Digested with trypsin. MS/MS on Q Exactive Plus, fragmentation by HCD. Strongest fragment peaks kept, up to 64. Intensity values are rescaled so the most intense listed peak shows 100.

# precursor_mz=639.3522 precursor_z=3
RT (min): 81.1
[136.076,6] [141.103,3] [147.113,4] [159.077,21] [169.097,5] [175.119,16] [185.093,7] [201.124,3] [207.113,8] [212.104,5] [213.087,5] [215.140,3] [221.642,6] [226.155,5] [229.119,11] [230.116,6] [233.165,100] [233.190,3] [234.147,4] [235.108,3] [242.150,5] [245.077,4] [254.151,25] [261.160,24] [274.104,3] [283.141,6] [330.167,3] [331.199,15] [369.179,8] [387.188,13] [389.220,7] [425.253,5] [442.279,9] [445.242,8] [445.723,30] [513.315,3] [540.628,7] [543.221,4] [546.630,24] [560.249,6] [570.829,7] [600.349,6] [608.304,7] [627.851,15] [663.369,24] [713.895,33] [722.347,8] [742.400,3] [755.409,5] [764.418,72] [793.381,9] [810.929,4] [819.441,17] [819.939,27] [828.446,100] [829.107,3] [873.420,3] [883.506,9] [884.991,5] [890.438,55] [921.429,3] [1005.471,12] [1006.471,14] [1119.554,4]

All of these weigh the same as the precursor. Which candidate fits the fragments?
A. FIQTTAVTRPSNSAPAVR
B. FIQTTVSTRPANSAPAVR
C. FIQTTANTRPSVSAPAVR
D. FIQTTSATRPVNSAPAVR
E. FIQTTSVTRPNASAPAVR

FIQTTANTRPSVSAPAVR, labeled C.

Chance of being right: 99%
Annotated peaks: 141.10 -> int. AP-CO, 169.10 -> int. AP, 175.12 -> y1, 185.09 -> int. PS, 212.10 -> int. QT-H2O, 221.64 -> y4 2+, 230.12 -> int. QT, 233.17 -> a2, 242.15 -> int. IQ, 261.16 -> b2, 389.22 -> b3, 425.25 -> y4-NH3, 442.28 -> y4, 513.32 -> y5, 570.83 -> y11 2+, 600.35 -> y6, 627.85 -> y12 2+, 663.37 -> y13 2+, 713.90 -> y14 2+, 755.41 -> y15-H2O 2+, 764.42 -> y15 2+, 819.44 -> y16-H2O 2+, 819.94 -> y16-NH3 2+, 828.45 -> y16 2+, 883.51 -> y9, 884.99 -> y17 2+
Probable co-eluting peptide: GTLDPANYNPSK [z=2] - 147.11 -> y1, 159.08 -> b2, 234.15 -> y2, 331.20 -> y3, 387.19 -> b4, 445.24 -> y4, 608.30 -> y5, 722.35 -> y6, 793.38 -> y7, 890.44 -> y8, 1005.47 -> y9